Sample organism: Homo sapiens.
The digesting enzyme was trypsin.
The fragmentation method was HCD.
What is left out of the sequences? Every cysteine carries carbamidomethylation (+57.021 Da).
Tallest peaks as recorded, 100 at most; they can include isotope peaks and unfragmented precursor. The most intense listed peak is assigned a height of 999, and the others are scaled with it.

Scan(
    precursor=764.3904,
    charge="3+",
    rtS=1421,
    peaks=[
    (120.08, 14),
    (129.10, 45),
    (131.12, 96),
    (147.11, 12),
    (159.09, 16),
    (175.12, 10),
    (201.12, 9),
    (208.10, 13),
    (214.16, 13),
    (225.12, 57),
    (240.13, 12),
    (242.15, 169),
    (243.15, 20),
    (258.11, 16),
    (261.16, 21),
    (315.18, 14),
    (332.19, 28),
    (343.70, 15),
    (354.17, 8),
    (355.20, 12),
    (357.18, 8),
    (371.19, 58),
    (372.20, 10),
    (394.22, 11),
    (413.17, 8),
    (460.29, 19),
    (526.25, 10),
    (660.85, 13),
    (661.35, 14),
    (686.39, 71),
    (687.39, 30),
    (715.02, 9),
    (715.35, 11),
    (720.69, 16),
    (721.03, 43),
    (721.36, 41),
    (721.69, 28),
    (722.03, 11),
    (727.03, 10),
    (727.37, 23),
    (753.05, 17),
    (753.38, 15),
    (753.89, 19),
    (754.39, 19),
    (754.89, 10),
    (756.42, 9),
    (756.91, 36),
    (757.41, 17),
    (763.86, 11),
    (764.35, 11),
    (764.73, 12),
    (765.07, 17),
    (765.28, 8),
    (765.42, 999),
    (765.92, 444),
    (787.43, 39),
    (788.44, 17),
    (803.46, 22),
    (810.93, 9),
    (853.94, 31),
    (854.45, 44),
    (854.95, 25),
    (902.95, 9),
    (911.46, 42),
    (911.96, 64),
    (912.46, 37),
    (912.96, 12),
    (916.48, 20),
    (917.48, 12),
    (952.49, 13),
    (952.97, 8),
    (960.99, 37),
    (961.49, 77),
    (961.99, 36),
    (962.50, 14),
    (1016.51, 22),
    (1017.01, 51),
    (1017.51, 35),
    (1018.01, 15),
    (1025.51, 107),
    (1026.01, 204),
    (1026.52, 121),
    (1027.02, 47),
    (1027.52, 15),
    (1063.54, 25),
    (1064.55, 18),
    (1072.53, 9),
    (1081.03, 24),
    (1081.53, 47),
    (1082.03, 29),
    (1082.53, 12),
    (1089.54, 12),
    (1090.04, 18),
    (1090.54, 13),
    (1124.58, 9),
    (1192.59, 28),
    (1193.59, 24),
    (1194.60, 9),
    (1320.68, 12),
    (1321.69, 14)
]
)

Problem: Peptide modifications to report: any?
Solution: None to report.

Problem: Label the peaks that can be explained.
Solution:
mz,ion
1026.01,y17^2+i
242.15,b2
1026.52,y17^2+2i
1025.51,y17^2
961.49,y16^2+i
686.39,y6
911.96,y15^2+i
371.19,b3
225.12,b2-17
1017.01,y17-17^2
1027.02,y17^2+3i
1081.53,y18-17^2+i
129.10,y1-18
854.45,y14^2+i
911.46,y15^2
787.43,y7
912.46,y15^2+2i
960.99,y16^2
961.99,y16^2+2i
1017.51,y17-17^2+i
853.94,y14^2
687.39,y6+i
1082.03,y18-17^2+2i
1192.59,y10
332.19,y3
1063.54,y9
854.95,y14^2+2i
1193.59,y10+i
1081.03,y18-17^2
1016.51,y17-18^2
261.16,y2
916.48,y8
243.15,b2+i
460.29,y4
753.89,y12^2
754.39,y12^2+i
1090.04,y18^2+i
1064.55,y9+i
788.44,y7+i
258.11,int QE
159.09,imm W
1018.01,y17-17^2+2i
343.70,y6^2
661.35,y11^2+i
120.08,imm F
962.50,y16^2+3i
315.18,int WK
1321.69,y11+i
660.85,y11^2
1090.54,y18^2+2i
214.16,a2
952.49,y16-17^2
355.20,int PEK
147.11,y1
917.48,y8+i
1089.54,y18^2
1320.68,y11
912.96,y15^2+3i
1082.53,y18-17^2+3i
394.22,y7^2
372.20,b3+i
754.89,y12^2+2i
1194.60,y10+2i
902.95,y15-17^2
201.12,int SL
357.18,int QEV
354.17,b3-17

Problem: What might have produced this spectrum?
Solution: LQEVDSLWKEFETPEKANK, confident